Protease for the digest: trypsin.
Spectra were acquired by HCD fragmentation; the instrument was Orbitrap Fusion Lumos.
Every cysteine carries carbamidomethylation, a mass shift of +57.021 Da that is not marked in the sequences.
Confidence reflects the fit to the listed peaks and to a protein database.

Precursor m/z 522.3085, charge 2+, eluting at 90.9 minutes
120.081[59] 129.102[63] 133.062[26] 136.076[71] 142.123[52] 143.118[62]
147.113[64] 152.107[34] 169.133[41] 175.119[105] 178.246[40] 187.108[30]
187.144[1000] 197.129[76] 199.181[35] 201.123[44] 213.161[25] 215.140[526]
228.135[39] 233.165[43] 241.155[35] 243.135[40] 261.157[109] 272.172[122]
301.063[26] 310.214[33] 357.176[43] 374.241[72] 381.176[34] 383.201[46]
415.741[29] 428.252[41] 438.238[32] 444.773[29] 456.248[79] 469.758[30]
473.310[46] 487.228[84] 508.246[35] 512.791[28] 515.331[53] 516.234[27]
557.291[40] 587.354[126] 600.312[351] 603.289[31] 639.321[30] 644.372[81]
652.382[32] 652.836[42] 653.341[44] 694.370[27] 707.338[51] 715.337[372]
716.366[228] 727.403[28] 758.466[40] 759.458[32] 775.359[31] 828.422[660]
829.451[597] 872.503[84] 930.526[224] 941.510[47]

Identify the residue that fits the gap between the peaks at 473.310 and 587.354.
Gap 114.044: asparagine (N), residue mass 114.043.

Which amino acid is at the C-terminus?
Lysine [K].

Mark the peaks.
129.10 = y1-H2O | 147.11 = y1 | 187.14 = a2 | 197.13 = b2-H2O | 215.14 = b2 | 261.16 = y2 | 310.21 = b3-H2O | 357.18 = internal LEN | 374.24 = y3 | 456.25 = internal LENV | 473.31 = y4 | 587.35 = y5 | 930.53 = y8

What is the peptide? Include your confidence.
LTLENVINK (prob. 99%)

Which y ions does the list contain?
y1, y2, y3, y4, y5 and y8.

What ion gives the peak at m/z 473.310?
m/z 473.310, ion y4, the last 4 residues (VINK), charge 1+.

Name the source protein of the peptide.
Argonaute protein wago-4 (wago-4, O62275), residues 640 to 648 (not unique: other genes encoding it, 2).